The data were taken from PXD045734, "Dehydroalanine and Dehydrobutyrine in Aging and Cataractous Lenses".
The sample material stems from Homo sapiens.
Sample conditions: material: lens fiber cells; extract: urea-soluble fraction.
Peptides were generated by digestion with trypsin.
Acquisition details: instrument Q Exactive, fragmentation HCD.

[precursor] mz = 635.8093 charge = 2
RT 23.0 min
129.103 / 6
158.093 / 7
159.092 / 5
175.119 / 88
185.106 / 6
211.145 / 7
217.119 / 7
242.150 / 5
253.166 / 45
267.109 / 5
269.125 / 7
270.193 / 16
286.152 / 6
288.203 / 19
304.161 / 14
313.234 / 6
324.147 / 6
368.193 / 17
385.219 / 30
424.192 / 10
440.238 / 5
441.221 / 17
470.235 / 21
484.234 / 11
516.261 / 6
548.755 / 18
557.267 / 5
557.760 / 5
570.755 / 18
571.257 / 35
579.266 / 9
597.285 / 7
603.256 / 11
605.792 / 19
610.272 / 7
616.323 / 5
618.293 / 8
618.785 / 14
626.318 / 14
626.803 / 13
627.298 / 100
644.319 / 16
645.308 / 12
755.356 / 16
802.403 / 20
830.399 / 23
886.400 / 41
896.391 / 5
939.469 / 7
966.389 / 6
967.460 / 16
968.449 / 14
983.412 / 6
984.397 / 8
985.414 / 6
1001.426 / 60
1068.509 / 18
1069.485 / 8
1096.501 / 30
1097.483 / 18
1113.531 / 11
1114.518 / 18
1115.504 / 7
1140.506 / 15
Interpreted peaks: 175.119 -> y_1; 304.161 -> y_2; 441.221 -> y_3; 627.298 -> y_4; 755.356 -> y_5; 886.400 -> y_6; 1001.426 -> y_7; 579.266 -> y_8²⁺; 270.193 -> b_2; 385.219 -> b_3; 516.261 -> b_4; 644.319 -> b_5; 830.399 -> b_6; 967.460 -> b_7; 484.234 -> b_7²⁺; 1096.501 -> b_8; 548.755 -> b_8²⁺; 158.093 -> y_1-NH3; 286.152 -> y_2-H2O; 424.192 -> y_3-NH3; 610.272 -> y_4-NH3; 983.412 -> y_7-H2O; 984.397 -> y_7-NH3; 1140.506 -> y_8-NH3; 570.755 -> y_8-NH3²⁺; 253.166 -> b_2-NH3; 368.193 -> b_3-NH3; 616.323 -> a_5; 802.403 -> a_6; 939.469 -> a_7; 1068.509 -> a_8; 626.803 -> parent-H2O²⁺; 267.109 -> int. HQ[Deamidated]; 324.147 -> int. WH; 159.092 -> Imm-W
Candidates, best first:
  IRDMQWHQ[Deamidated]R - 0.99
Mods: deamidation on Q8
Molecular formula: C54H83N19O15S
Monoisotopic mass: 1269.6037 Da
Mass error: +0.3 ppm
Explained intensity: 70%
From protein: Beta-crystallin B2 (CRYBB2, P43320)
Species: Homo sapiens
Measured neutral mass: 1269.604 Da
Residues the ladder does not order: none